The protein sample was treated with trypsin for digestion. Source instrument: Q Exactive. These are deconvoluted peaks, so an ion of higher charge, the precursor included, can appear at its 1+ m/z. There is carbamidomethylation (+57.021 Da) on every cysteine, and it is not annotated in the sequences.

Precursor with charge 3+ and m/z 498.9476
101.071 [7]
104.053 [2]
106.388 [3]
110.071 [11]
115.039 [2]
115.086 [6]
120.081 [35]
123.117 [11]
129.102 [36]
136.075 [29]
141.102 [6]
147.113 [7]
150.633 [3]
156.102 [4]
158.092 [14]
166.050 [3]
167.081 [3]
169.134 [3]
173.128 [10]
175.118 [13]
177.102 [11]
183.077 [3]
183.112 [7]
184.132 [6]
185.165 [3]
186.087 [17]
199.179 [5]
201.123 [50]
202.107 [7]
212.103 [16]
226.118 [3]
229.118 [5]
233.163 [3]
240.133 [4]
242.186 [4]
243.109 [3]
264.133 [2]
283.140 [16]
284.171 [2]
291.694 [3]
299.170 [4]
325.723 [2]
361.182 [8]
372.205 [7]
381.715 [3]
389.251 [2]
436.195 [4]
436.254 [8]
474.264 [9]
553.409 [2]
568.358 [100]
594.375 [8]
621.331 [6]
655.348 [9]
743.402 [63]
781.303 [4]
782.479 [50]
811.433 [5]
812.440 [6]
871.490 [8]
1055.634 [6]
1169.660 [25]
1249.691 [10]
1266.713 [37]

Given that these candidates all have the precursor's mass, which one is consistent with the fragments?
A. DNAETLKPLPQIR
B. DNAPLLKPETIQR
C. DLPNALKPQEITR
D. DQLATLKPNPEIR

Pick C, DLPNALKPQEITR.

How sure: near certain, 99%
Marked peaks: 743.402 y6, 201.123 a2, 1266.713 y11, 1169.660 y10, 283.140 internal PNA, 158.092 y1-NH3, 175.118 y1, 1249.691 y11-NH3, 436.254 y7^2+, 871.490 y7, 101.071 Q immonium, 372.205 y6^2+, 1055.634 y9, 229.118 b2, 299.170 internal NAL, 389.251 y3